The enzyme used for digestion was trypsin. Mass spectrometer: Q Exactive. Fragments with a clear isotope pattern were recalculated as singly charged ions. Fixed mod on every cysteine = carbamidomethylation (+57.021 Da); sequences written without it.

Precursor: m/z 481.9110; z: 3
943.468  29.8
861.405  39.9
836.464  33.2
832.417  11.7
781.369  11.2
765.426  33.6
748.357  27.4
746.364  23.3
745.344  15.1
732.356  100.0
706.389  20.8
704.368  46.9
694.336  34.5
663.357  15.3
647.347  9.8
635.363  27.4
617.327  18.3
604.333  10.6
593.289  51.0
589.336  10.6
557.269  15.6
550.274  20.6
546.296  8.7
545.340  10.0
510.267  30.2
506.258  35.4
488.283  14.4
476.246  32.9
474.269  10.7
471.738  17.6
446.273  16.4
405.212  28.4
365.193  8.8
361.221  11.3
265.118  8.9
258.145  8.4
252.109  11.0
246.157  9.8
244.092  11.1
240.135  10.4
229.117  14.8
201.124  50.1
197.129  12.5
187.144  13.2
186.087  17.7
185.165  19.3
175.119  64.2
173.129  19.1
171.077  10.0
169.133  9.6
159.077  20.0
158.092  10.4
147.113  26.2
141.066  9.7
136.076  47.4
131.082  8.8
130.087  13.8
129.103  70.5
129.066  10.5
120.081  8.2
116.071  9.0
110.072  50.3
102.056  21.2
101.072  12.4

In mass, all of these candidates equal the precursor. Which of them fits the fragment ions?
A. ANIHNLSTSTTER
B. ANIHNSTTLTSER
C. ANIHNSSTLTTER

Chosen: A (ANIHNLSTSTTER). Matches (b and y ions) = 9 for A, 3 for B and 5 for C.

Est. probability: 99%
Identified fragments: 175.119 -> y1 | 593.289 -> y5 | 110.072 -> immonium H | 506.258 -> y4 | 694.336 -> y6 | 405.212 -> y3 | 635.363 -> a6 | 102.056 -> immonium E | 550.274 -> b5 | 186.087 -> b2 | 663.357 -> b6 | 781.369 -> y7 | 158.092 -> a2 | 365.193 -> NIH internal